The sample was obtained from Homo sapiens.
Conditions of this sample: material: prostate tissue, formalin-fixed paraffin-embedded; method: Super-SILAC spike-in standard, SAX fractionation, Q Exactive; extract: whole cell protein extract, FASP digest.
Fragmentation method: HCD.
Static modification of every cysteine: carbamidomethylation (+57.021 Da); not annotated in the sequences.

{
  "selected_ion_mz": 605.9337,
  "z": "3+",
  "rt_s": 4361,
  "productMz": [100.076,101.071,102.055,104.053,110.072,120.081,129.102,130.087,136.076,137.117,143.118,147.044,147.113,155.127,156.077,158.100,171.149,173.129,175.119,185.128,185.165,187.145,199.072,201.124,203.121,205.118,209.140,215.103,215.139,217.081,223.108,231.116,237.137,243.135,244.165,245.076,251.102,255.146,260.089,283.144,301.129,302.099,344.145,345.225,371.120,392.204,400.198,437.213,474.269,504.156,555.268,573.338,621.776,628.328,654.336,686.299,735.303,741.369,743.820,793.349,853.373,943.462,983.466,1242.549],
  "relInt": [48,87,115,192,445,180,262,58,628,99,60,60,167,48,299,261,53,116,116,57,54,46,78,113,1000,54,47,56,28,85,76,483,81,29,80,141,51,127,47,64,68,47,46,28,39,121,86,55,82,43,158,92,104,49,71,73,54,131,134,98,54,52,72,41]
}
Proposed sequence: MVVN(deam)EGSDGGQSVYHVH 99%
Mods: deamidation on N4 | Monoisotopic mass: 1814.7894 Da | Bonds covered: 11 of 16 | Protein match: Adenosine 5'-monophosphoramidase HINT1 (HINT1, P49773) | Position in protein: 96-112 | Taxon: Homo sapiens | Precursor neutral mass: 1814.779 Da | Stretches of unproven order: M1-V2, G6-D8, G9-Q11
Fragment assignments: {"a2": 203.121, "immonium Y": 136.076, "b2": 231.116, "immonium H": 110.072, "y1": 156.077, "immonium M": 104.053, "y4": 555.268, "int. N(deam)E": 245.076, "y14²⁺": 743.820, "y6": 741.369, "y2": 255.146, "y3": 392.204, "immonium E": 102.055, "y12²⁺": 621.776, "y15²⁺": 793.349, "immonium Q": 101.071, "int. VYH": 400.198, "int. N(deam)E-CO": 217.081, "y13²⁺": 686.299, "y9": 983.466, "y5": 654.336, "int. YH": 301.129, "int. VN(deam)": 215.103, "y14-NH3²⁺": 735.303, "int. N(deam)EG": 302.099, "int. GSD": 260.089, "int. VN(deam)E": 344.145, "y12": 1242.549}